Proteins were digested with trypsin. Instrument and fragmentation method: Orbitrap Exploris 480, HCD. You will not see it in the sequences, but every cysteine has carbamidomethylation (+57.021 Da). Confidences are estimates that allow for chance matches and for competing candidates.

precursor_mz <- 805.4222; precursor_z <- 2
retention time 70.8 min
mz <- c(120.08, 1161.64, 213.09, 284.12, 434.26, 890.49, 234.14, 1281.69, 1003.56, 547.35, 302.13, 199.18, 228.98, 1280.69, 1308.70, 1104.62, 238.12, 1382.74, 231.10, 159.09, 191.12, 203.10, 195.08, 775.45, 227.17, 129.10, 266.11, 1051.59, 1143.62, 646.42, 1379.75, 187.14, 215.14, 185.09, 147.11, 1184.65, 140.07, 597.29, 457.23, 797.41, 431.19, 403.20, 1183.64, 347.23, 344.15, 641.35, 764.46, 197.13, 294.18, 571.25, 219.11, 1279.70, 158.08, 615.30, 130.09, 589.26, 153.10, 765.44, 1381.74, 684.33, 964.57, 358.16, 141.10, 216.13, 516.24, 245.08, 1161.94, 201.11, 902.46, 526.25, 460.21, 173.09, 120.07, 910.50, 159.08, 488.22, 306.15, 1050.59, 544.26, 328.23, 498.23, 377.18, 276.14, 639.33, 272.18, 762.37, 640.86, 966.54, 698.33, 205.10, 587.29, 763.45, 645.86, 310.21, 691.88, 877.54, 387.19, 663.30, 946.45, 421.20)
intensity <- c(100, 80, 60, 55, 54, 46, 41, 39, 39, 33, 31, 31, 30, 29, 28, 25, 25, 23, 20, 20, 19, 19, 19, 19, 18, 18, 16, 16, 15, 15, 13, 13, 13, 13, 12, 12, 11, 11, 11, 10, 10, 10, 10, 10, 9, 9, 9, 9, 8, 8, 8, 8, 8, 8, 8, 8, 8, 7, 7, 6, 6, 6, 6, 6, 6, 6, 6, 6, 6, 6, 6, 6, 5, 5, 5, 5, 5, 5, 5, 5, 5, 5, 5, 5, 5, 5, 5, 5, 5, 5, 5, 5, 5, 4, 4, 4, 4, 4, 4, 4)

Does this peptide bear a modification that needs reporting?
The answer is no.

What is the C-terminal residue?
K (lysine).

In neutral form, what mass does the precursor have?
1608.830 Da, calculated as (m/z − 1.00728) × 2.

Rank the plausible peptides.
ETAFGTLDEVISISK - 99%

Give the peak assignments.
120.08 -> immonium F, 129.10 -> y1-H2O, 130.09 -> y1-NH3, 147.11 -> y1, 159.08 -> internal GT, 173.09 -> internal TA, 187.14 -> internal TL-CO, 191.12 -> internal AF-CO, 197.13 -> internal TL-H2O, 203.10 -> a2, 205.10 -> internal FG, 213.09 -> b2-H2O, 215.14 -> internal TL, 216.13 -> y2-H2O, 219.11 -> internal AF, 231.10 -> b2, 234.14 -> y2, 245.08 -> internal DE, 276.14 -> internal AFG, 284.12 -> b3-H2O, 302.13 -> b3, 306.15 -> internal FGT, 344.15 -> internal DEV, 347.23 -> y3, 358.16 -> internal LDE, 377.18 -> internal TAFG, 387.19 -> internal GTLD, 431.19 -> b4-H2O, 434.26 -> y4, 457.23 -> internal LDEV, 488.22 -> b5-H2O, 547.35 -> y5, 589.26 -> b6-H2O, 645.86 -> y12-H2O²⁺, 646.42 -> y6, 775.45 -> y7, 890.49 -> y8, 1003.56 -> y9, 1104.62 -> y10, 1143.62 -> y11-H2O, 1161.64 -> y11, 1308.70 -> y12, 1379.75 -> y13